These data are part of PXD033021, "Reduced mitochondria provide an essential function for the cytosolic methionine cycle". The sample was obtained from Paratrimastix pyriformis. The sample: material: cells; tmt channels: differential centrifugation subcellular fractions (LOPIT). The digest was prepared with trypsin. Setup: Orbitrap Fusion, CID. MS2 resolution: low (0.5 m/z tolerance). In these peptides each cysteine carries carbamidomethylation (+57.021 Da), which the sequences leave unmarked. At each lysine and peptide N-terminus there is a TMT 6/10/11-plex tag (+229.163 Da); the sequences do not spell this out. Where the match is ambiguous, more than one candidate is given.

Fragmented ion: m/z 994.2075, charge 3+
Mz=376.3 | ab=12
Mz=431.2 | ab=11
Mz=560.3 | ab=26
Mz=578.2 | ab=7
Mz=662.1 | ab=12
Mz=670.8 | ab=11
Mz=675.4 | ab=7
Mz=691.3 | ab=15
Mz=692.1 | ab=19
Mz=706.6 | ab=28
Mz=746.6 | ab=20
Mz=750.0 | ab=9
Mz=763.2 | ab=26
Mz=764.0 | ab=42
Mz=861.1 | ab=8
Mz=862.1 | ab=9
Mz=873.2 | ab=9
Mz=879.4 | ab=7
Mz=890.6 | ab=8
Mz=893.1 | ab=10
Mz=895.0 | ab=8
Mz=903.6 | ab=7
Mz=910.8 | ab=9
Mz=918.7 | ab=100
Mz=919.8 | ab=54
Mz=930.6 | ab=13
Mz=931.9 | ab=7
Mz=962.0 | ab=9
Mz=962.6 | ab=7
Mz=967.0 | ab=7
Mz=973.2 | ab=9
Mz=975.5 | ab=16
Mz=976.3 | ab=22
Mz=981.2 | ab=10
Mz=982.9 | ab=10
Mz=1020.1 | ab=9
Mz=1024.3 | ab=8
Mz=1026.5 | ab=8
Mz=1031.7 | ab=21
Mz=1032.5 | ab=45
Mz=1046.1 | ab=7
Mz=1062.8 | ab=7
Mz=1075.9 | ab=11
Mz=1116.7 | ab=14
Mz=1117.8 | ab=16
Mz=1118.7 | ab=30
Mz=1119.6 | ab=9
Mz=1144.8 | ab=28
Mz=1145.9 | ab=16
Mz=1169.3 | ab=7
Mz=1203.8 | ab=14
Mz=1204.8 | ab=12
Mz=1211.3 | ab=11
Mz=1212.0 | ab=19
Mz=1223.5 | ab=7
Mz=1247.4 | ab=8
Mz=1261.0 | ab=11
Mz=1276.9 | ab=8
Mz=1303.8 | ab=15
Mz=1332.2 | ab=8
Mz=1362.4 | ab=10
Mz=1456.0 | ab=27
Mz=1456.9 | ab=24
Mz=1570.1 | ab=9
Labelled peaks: y1 at 376.3, y4 at 675.4, y5 at 746.6, y7 at 918.7, y8 at 1031.7, y9 at 1144.8, y12 at 1456.0, y13 at 1570.1, y17++ at 1026.5, b4 at 691.3, b7 at 930.6, b8 at 1116.7, b9 at 1203.8, b11++ at 706.6, b16++ at 975.5, b17++ at 1032.5, b21++ at 1211.3, b2 or y6++ at 431.2, y3 or b3-H2O at 560.3, y7 iso1 at 919.8, b9 iso1 at 1204.8, y12 iso1 at 1456.9
Call: NSFLPAAWSHANPVDILGDADAIK
Estimated confidence: 99%
PTMs: only the fixed ones
Elemental formula: C130[13C]8H212N32[15N]2O39
Precursor mass error: +4.9 ppm
Bonds covered: 13 of 23
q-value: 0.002
Organism: Paratrimastix pyriformis
Neutral mass: 2979.601 Da